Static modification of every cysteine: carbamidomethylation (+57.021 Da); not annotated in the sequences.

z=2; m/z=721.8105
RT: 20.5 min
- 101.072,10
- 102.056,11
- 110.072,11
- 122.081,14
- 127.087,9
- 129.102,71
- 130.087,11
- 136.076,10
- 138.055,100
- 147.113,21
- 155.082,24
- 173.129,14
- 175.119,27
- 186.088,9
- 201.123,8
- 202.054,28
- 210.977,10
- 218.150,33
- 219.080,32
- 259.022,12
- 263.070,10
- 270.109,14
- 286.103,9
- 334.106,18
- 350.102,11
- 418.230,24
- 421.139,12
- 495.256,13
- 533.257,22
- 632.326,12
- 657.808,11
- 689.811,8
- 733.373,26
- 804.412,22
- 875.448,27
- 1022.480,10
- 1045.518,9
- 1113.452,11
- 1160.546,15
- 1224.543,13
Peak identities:
- y1+ +K, 147.113
- y2+ +A, 218.150
- y4+ +AE, 418.230
- y5+ +D, 533.257
- y6+ +V, 632.326
- y7+ +T, 733.373
- y8+ +A, 804.412
- y9+ +A, 875.448
- y10+ +M(ox), 1022.480
- y12+ +DS, 1224.543
- b2+ +AM(ox), 219.080
- b3+ +D, 334.106
- b4+ +S, 421.139
- y1-H2O+, 129.102
- y1-NH3+, 130.087
- y2-NH3+, 201.123
- y11-CH4SO+, 1045.518
- y12-CH4SO+, 1160.546
- b2-CH4SO+, 155.082
- b3-CH4SO+, 270.109
- parent-CH4SO++, 689.811
- internal M(ox)DS, 350.102
- imm. E, 102.056
Best candidate: AM(ox)DSM(ox)AATVDAEAK
Confidence: 0.99
Theoretical neutral mass: 1441.6065 Da
Mass error: -0.0 ppm
Bonds covered: 11 of 13
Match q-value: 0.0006
Residues the ladder does not order: A1-M2, A11-E12

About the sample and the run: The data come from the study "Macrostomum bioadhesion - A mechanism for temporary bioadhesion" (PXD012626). Origin (species): Macrostomum lignano. Experimental condition: strain: DV1. Peptides were generated by digestion with trypsin. MS instrument: Q Exactive | fragmentation: HCD.